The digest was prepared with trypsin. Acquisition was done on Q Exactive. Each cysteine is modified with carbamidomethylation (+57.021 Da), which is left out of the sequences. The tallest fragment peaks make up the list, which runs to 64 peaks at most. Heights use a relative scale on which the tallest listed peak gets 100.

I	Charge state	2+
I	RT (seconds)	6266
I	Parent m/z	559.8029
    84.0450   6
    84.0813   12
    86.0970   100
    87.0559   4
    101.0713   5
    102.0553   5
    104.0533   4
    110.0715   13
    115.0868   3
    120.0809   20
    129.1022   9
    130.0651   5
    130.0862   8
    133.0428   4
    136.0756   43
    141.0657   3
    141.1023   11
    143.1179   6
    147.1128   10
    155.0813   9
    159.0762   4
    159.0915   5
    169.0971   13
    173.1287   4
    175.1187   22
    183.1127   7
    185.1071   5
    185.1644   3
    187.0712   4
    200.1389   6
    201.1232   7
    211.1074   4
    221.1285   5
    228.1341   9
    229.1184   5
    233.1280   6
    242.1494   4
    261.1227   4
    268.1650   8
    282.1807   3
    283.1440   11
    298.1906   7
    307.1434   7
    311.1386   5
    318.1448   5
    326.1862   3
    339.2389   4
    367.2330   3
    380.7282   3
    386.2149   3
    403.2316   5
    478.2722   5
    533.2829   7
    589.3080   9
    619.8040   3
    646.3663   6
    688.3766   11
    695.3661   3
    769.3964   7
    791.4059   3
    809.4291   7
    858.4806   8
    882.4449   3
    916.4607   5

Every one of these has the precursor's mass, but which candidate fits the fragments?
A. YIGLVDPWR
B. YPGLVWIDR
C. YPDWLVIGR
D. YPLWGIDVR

Select B (YPGLVWIDR).

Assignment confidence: 99%
Ions assigned: imm L/I = 86.0970, imm Y = 136.0756, int(PG) = 155.0813, imm W = 159.0915, y1 = 175.1187, int(ID-CO) = 201.1232, int(ID) = 229.1184, a2 = 233.1280, b2 = 261.1227, int(PGL) = 268.1650, b3 = 318.1448, int(PGLV) = 367.2330, y3 = 403.2316, y8(2+) = 478.2722, y4 = 589.3080, y5 = 688.3766, y7 = 858.4806